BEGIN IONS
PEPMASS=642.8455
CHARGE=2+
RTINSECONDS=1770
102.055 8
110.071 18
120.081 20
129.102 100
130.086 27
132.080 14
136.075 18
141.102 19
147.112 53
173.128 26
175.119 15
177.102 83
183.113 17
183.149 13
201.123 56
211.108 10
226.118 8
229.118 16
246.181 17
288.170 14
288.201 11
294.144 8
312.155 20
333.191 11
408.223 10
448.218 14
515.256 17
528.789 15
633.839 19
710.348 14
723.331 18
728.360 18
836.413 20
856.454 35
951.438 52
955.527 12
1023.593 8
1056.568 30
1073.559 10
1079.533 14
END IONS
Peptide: EVTVKEW(kyn)YVK (confidence 85%); something unlisted (confidence 15%)
PTMs: oxidation to kynurenine on W7 | Elemental formula: C60H93N13O18 | Explained intensity: 53% | Bond coverage: 6 of 9 | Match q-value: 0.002 | Protein: Lipoamide acyltransferase component of branched-chain alpha-keto acid dehydrogenase complex, mitochondrial (DBT, P11182) | Position in protein: 78-87 | Organism: Homo sapiens | Neutral mass: 1283.676 Da | Residues the ladder does not order: E1-V2, E6-Y8
Ion assignments:
y1 147.112
y2 246.181
y5 728.360
y6 856.454
y7 955.527
y8 1056.568
y8++ 528.789
b2 229.118
y1-H2O 129.102
y1-NH3 130.086
y5-H2O 710.348
b2-H2O 211.108
b3-H2O 312.155
a1 102.055
a2 201.123
parent-H2O++ 633.839
internal KEW(kyn) 448.218
imm(Y) 136.075

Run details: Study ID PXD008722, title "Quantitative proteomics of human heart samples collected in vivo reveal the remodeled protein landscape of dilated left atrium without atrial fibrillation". The specimen is from Homo sapiens. Recorded for this sample: material: right atrium biopsy; clinical group: mitral valve regurgitation; fraction: 12. Protease: trypsin. The fragmentation method was HCD, and the measurements were made on Q Exactive.